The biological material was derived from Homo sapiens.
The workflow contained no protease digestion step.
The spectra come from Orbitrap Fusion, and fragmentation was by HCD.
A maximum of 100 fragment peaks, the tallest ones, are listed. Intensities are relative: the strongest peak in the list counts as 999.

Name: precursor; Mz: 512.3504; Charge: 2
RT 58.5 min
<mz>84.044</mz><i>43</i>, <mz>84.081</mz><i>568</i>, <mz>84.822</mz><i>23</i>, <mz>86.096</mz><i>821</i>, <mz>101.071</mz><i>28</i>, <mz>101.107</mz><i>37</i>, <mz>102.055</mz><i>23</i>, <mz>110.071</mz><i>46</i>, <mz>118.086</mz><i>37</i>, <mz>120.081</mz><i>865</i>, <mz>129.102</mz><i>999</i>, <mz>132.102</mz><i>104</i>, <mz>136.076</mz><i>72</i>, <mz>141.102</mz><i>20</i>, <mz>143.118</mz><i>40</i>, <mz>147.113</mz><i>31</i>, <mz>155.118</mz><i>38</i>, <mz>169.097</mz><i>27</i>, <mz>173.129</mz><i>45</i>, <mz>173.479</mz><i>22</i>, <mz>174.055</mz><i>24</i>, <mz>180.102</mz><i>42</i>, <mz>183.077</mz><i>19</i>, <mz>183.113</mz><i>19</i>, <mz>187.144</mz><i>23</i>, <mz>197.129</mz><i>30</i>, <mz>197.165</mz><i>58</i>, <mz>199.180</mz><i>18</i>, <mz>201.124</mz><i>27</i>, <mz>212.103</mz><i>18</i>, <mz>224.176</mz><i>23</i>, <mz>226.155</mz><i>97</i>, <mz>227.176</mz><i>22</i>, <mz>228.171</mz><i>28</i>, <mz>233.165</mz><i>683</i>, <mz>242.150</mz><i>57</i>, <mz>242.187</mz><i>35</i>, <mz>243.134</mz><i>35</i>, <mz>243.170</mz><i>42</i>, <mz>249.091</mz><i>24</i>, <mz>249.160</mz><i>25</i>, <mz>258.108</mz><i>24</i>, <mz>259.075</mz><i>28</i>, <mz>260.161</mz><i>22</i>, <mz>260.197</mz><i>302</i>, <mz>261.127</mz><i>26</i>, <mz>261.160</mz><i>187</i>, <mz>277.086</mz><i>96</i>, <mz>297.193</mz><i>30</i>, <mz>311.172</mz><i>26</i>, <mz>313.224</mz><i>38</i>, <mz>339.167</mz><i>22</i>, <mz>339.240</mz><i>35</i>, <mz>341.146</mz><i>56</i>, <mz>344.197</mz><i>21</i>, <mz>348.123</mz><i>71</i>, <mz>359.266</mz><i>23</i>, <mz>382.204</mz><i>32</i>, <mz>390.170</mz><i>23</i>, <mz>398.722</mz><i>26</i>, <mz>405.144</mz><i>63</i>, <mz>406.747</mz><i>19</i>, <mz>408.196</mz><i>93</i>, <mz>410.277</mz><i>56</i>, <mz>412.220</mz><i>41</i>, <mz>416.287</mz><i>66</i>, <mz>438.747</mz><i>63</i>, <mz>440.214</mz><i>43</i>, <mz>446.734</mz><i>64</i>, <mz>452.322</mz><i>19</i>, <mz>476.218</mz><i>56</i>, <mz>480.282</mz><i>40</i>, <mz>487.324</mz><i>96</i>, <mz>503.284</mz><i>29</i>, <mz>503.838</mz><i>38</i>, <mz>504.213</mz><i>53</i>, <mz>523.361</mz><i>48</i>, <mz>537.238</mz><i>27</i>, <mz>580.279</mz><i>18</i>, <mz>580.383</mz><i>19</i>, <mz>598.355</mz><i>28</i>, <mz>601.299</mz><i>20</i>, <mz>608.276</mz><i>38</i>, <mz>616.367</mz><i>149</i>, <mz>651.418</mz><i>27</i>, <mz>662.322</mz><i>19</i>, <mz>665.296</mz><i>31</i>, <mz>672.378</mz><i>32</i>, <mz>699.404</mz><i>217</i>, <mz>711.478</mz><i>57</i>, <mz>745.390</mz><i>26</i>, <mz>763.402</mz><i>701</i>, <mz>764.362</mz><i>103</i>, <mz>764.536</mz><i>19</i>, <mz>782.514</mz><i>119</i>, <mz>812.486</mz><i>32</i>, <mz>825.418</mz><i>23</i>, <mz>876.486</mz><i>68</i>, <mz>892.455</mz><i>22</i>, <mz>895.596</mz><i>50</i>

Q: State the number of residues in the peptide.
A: It has 9 residues.

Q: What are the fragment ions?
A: 84.044 immonium Q-NH3; 84.081 immonium K-NH3; 86.096 immonium L/I; 101.071 immonium Q; 101.107 a1; 132.102 y1; 197.129 b4-NH3++; 224.176 b2-H2O; 242.150 y2-H2O; 242.187 b2; 243.134 y2-NH3; 260.161 y2; 313.224 b3; 410.277 b4; 503.838 parent-NH3++; 711.478 y6; 764.536 b7; 782.514 y7; 895.596 y8

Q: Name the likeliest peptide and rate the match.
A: KIAPKILQL
Match confidence: 99%
Likely also present: FIM(ox)EAGVKL (2+, m/z 512.28): 260.197 y2; 261.160 b2; 359.266 y3; 408.196 b3; 416.287 y4; 487.324 y5; 537.238 b4; 608.276 b5; 616.367 y6; 665.296 b6; 763.402 y7; 764.362 b7; 876.486 y8; 892.455 b8